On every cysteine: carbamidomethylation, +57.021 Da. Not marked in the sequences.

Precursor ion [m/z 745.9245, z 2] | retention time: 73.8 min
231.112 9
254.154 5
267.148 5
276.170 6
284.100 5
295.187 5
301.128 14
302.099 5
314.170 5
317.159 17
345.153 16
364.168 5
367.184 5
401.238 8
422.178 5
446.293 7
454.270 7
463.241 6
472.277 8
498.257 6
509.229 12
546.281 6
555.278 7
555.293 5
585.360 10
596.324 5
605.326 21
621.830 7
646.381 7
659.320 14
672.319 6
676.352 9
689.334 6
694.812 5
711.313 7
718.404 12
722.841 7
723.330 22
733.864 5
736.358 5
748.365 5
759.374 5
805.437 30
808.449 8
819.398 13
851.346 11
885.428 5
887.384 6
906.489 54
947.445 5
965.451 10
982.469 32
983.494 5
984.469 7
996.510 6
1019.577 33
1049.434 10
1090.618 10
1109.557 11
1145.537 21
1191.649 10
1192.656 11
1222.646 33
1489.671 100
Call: SLVTAITSIGNSSLK [confident]
Calculated mass: 1489.8352 Da; Mass error: -0.5 ppm; Intensity explained: 28%; Backbone bonds with an ion: 7 of 14; Protein: Adhesin domain-containing protein (Fjoh_2750, A5FGA4); Protein positions: 95-109; Protein's organism: Flavobacterium johnsoniae; Observed mass: 1489.834 Da; Residues whose order the peaks leave open: S1-V3, G10-K15
Fragment annotation: 605.326 y6; 718.404 y7; 805.437 y8; 906.489 y9; 1019.577 y10; 1090.618 y11; 1191.649 y12; 596.324 y12²⁺; 401.238 b4; 472.277 b5; 585.360 b6; 454.270 b5-H2O; 1192.656 y12 iso1

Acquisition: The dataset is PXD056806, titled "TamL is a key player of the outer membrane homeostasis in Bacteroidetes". Origin (species): Flavobacterium johnsoniae. Recorded for this sample: medium: CYE medium. The peptides come from proteins digested with trypsin. Instrument | timsTOF Pro.